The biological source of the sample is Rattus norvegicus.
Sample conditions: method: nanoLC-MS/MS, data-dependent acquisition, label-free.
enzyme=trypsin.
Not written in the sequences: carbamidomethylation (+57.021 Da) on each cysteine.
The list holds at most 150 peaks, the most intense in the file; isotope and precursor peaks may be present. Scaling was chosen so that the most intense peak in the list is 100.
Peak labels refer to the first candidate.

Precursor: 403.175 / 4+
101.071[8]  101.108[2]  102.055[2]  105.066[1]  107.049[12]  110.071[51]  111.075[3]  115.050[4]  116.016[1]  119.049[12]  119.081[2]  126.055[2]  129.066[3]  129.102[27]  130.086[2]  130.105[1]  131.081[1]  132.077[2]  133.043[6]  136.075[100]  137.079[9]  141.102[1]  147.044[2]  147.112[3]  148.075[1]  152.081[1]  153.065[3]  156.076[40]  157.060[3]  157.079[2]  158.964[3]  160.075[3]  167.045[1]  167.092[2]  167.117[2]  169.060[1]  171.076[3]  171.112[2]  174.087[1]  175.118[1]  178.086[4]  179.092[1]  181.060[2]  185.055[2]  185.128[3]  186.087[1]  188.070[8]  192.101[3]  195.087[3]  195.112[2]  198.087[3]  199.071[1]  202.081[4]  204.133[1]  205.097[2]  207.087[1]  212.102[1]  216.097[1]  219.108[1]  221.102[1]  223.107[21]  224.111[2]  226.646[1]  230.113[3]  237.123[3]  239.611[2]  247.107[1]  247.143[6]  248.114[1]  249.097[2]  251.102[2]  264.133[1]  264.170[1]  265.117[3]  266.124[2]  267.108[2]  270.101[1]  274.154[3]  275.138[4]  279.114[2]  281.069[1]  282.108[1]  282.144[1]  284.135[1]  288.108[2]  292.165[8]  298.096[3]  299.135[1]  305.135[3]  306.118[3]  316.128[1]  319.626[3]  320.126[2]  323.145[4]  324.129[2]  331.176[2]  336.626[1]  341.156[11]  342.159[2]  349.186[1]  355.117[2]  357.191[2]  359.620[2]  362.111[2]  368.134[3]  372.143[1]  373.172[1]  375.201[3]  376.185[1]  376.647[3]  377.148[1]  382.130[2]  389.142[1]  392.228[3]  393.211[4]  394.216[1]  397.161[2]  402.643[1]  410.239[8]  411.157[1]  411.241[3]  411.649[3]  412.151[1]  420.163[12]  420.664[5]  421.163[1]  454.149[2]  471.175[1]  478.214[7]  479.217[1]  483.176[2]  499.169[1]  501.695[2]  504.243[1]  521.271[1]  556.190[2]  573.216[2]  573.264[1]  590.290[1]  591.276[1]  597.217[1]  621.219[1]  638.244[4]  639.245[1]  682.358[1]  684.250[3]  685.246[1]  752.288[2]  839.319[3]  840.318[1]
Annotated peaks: 156.08 [y1 +H], 284.14 [y2 +Q], 341.16 [y3 +G], 478.21 [y4 +H], 239.61 [y4 2+], 160.08 [y4 3+], 638.24 [y5 +C], 319.63 [y5 2+], 752.29 [y6 +N], 376.65 [y6 2+], 839.32 [y7 +S], 420.16 [y7 2+], 501.70 [y8 2+ +Y], 292.17 [b2 +KY], 393.21 [b3 +T], 521.27 [b4 +Q], 266.12 [y2-H2O], 267.11 [y2-NH3], 323.15 [y3-H2O], 324.13 [y3-NH3], 621.22 [y5-NH3], 368.13 [y6-NH3 2+], 411.16 [y7-H2O 2+], 411.65 [y7-NH3 2+], 274.15 [b2-H2O], 275.14 [b2-NH3], 375.20 [b3-H2O], 376.19 [b3-NH3], 504.24 [b4-NH3], 590.29 [b5-H2O], 591.28 [b5-NH3], 101.11 [a1], 264.17 [a2], 167.09 [int HG-CO], 174.09 [int SN-CO], 186.09 [int GQ], 195.09 [int HG], 198.09 [int QS-H2O], 202.08 [int SN], 212.10 [int TQ-H2O], 216.10 [int QS], 223.11 [int SY-CO], 230.11 [int TQ], 237.12 [int YT-CO], 247.11 [int YT-H2O], 251.10 [int SY], 265.12 [int YT], 270.10 [int CH-CO], 298.10 [int CH], 355.12 [int CHG], 362.11 [int SNC], 483.18 [int CHGQ], 499.17 [int SNCH], 101.07 [imm Q], 110.07 [imm H], 133.04 [imm C(cam)], 136.08 [imm Y], 111.08 [imm H M+1], 137.08 [imm Y M+1], 157.08 [y1 M+1], 224.11 [int SY-CO M+1], 320.13 [y5 2+ M+1], 342.16 [y3 M+1], 377.15 [y6 2+ M+1], 394.22 [b3 M+1], 412.15 [y7-NH3 2+ M+1], 420.66 [y7 2+ M+1], 421.16 [y7 2+ M+2], 479.22 [y4 M+1], 639.25 [y5 M+1], 840.32 [y7 M+1]
Peptide matches:
1. KYTQSYSNCHGQH	99%
PTMs: only the fixed ones
Chemical formula: C67H96N22O23S
Matched intensity: 66%
Cleavages seen: 11 of 12
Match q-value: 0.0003
Observed mass: 1608.671 Da
Termini: one end was not made by the enzyme
Order not fixed by the main ion series: K1-Y2